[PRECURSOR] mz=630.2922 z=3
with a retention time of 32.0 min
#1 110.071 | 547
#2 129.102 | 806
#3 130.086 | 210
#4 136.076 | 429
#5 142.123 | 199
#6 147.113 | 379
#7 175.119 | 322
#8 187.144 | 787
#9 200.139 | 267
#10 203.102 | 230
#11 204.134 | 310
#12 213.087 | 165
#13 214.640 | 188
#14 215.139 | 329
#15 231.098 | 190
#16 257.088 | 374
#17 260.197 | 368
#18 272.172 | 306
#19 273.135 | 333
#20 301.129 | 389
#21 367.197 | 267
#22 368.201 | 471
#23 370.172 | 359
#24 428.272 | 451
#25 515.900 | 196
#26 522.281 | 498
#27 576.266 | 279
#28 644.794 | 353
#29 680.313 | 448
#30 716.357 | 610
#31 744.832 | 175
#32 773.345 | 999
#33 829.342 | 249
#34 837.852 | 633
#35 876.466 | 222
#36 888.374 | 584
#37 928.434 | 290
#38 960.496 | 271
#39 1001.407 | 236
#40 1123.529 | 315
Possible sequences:
- ITEGEAHC(+57.02)DIYGDRPR [99%]
Chemical formula: C78H121N25O28S; Matched intensity: 44%; Backbone bonds with an ion: 10 of 15; Protein: GATOR1 complex protein DEPDC5 (DEPDC5, O75140); Taxon: Homo sapiens; Neutral mass: 1887.855 Da; Residues whose order the peaks leave open: I1-T2, C8-D9, I10-D13
Peak assignments: 110.071 (Imm-H), 136.076 (Imm-Y), 175.119 (y1), 187.144 (a2), 203.102 (int(TE-CO)), 213.087 (int(TE-H2O)), 214.640 (y3^2), 215.139 (b2), 231.098 (int(TE)), 272.172 (y2), 428.272 (y3), 515.900 (y13^3), 576.266 (y9^2), 644.794 (y10^2), 680.313 (y11^2), 744.832 (y12^2), 773.345 (y13^2), 876.466 (y7)

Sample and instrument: organism=Homo sapiens. The sample: clinical group: histologically normal; time: adult; material: ovary; extract: basic reversed-phase peptide fractionation; method: basic reversed-phase fractionation, LTQ Orbitrap Elite; fraction: 19. enzyme=trypsin. Fragmentation method: HCD.